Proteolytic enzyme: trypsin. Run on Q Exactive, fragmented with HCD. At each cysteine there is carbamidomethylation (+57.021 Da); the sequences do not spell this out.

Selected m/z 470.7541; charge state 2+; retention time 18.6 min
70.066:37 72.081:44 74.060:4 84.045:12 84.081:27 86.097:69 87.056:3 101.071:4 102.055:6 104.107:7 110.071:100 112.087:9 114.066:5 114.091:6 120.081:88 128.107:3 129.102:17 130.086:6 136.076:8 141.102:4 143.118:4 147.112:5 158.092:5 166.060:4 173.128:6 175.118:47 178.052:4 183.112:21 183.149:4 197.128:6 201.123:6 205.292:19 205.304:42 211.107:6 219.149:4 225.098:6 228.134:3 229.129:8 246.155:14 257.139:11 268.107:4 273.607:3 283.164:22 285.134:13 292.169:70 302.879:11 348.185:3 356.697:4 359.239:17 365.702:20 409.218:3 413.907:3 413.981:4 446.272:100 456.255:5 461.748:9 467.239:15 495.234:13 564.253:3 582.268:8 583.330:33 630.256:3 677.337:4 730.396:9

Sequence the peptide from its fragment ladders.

Precursor: m/z 470.7541; charge: 2+; neutral mass: 939.494 Da.

The y ions, taken from the C-terminus, build up from water plus a proton (19.018):
y1 175.118: +156.100 = R
y2 246.155: +71.037 = A
y3 359.239: +113.084 = L/I
y4 446.272: +87.033 = S
y5 583.330: +137.058 = H
y6 730.396: +147.066 = F
From the last y ion to the whole peptide (MH+): 210.10 = a gap (residues unknown)

The b series goes from the N-terminus, and its starting value is a proton (1.007):
b ion 211.107: +210.100 = a gap (residues unknown)
b ion 495.234: +284.127 = maybe F + H; order not shown
b ion 582.268: +87.034 = S
From the last b ion to the whole peptide (MH+, less water): 340.22 = a gap (residues unknown)

Sequence with mass gaps: (210.100 Da)FHSLAR. L is written for L/I.

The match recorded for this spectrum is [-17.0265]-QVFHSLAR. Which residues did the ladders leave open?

210.100 = [-17.0265]-QV (calculated 210.100)
Whole peptide: calculated 939.493 Da, measured 939.494.

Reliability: 99%
Ions assigned: y1 +R at 175.118, y2 +A at 246.155, y3 +L at 359.239, y4 +S at 446.272, y5 +H at 583.330, y5++ at 292.169, y6 +F at 730.396, y6++ at 365.702, b2 +[-17.0265]-QV at 211.107, b4 +FH at 495.234, b5 +S at 582.268, y1-NH3 at 158.092, y2-NH3 at 229.129, y5-H2O++ at 283.164, y6-H2O++ at 356.697, b5-H2O at 564.253, b6-H2O at 677.337, a1 at 84.045, a2 at 183.112, a4 at 467.239, precursor-H2O++ at 461.748, int(SL-CO) at 173.128, int(SL) at 201.123, int(HS) at 225.098, int(FH-CO) at 257.139, int(FH) at 285.134, int(HSLA) at 409.218, Imm-V at 72.081, Imm-L/I at 86.097, Imm-Q at 101.071, Imm-H at 110.071, Imm-R-NH3 at 112.087, Imm-F at 120.081